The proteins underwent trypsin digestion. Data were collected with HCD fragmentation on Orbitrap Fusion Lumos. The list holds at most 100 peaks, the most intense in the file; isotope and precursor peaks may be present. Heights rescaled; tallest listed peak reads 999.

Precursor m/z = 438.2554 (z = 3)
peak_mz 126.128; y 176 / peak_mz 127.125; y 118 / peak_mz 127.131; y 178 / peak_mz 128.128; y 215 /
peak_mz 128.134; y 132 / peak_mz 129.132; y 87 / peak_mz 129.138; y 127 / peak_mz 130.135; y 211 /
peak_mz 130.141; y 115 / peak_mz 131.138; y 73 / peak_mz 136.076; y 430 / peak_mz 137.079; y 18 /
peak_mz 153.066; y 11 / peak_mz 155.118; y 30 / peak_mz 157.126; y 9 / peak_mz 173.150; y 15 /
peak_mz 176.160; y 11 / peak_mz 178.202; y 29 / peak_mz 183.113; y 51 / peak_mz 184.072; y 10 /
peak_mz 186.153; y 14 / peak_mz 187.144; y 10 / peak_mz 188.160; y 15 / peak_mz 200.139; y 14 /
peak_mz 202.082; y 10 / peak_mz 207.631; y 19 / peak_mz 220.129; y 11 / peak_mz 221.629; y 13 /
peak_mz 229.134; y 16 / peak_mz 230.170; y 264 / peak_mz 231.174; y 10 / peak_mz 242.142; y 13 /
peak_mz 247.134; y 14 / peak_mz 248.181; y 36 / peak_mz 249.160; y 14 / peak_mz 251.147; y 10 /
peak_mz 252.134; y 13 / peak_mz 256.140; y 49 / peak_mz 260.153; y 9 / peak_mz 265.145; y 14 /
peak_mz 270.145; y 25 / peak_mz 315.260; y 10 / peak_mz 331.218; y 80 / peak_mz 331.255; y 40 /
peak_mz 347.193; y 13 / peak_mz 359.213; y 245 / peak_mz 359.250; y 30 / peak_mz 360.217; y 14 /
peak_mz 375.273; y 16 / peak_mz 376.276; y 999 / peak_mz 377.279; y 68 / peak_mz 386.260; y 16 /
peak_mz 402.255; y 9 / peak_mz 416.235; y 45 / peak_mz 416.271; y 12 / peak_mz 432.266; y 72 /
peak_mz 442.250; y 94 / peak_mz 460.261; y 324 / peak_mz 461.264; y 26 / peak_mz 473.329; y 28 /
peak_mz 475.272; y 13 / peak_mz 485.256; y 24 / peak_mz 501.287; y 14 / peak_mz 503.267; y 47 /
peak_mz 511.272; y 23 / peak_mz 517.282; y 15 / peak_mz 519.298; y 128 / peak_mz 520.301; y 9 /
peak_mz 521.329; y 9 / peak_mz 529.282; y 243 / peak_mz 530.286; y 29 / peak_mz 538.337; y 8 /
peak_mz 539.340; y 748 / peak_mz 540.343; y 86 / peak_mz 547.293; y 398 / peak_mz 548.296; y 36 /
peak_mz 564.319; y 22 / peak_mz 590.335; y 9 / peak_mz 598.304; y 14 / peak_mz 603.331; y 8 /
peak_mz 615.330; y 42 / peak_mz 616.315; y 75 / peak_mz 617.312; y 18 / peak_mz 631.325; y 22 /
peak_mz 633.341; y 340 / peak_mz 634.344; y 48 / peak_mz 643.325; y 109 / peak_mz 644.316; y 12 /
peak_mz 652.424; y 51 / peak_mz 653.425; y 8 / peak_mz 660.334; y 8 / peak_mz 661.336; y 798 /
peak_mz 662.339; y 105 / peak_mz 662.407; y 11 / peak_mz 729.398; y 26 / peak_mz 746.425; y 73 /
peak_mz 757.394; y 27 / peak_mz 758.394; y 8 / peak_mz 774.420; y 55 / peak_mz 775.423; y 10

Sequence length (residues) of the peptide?
It has 7 residues.

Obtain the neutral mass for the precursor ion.
The calculation (m/z − 1.00728) × 3 returns 1311.744 Da.

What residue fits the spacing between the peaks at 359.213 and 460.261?
The step is 101.048; threonine (T) has residue mass 101.048 and matches it.

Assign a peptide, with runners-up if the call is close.
[TMT6plex]-ETSNLYK[TMT6plex] (99%)

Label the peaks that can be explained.
376.276 y1 +K[TMT6plex] | 539.340 y2 +Y | 652.424 y3 +L | 359.213 b1 +[TMT6plex]-E | 460.261 b2 +T | 547.293 b3 +S | 661.336 b4 +N | 774.420 b5 +L | 359.250 y1-NH3 | 521.329 y2-H2O | 442.250 b2-H2O | 529.282 b3-H2O | 643.325 b4-H2O | 757.394 b5-NH3 | 331.218 a1 | 432.266 a2 | 519.298 a3 | 633.341 a4 | 746.425 a5 | 184.072 int(SN-H2O) | 202.082 int(SN) | 136.076 imm(Y) | 230.170 tag ion | 126.128 reporter ion | 127.125 reporter ion | 127.131 reporter ion | 128.128 reporter ion | 128.134 reporter ion | 129.132 reporter ion | 129.138 reporter ion | 130.135 reporter ion | 130.141 reporter ion | 131.138 reporter ion | 137.079 imm(Y) 13C | 231.174 tag ion 13C | 360.217 b1 13C | 377.279 y1 13C | 461.264 b2 13C | 520.301 a3 13C | 530.286 b3-H2O 13C | 540.343 y2 13C | 548.296 b3 13C | 634.344 a4 13C | 653.425 y3 13C | 662.339 b4 13C | 758.394 b5-NH3 13C | 775.423 b5 13C

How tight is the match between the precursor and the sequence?
The calculated m/z is 438.2553, so the error is +0.3 ppm.